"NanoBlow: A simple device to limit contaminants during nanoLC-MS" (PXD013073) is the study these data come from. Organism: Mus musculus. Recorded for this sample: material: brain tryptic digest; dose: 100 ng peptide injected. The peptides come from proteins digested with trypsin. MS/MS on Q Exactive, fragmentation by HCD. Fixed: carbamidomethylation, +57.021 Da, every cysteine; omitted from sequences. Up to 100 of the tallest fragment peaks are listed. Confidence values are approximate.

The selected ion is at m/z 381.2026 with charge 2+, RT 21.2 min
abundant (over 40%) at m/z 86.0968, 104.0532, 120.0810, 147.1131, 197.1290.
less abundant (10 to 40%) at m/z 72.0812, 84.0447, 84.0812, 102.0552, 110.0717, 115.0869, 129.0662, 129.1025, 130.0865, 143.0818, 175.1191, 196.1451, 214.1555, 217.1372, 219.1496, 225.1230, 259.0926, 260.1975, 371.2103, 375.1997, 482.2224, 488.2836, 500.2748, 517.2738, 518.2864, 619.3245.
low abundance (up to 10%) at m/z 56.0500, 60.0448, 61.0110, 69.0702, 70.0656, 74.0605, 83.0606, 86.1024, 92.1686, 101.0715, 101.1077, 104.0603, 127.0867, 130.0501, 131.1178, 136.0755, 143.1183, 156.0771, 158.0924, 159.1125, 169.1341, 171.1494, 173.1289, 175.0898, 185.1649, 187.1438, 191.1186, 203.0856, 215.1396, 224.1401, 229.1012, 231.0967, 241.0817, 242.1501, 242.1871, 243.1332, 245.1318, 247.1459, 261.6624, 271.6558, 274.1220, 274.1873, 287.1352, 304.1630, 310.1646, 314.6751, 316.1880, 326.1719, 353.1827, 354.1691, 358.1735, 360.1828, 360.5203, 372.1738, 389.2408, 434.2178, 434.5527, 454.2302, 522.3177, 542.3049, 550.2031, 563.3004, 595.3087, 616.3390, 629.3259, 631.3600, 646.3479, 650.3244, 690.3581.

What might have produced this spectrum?
AAMLAER, 99%

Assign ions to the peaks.
immonium E-H2O	84.04
immonium L/I	86.10
immonium E	102.06
immonium M	104.05
a2	115.09
b2	143.08
y1-NH3	158.09
y1	175.12
b3	274.12
y2-NH3	287.14
y2	304.16
y5(2+)	310.16
y3-NH3	358.17
y3	375.20
y4	488.28
y5	619.32
y6	690.36

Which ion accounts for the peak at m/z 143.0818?
Assignment for m/z 143.0818: b2, i.e. the first 2 residues (AA), charge 1+.

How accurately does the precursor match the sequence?
The error is +0.6 ppm relative to the theoretical m/z of 381.2024.

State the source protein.
Dynamin-3 (Dnm3, Q8BZ98), residues 250 to 256.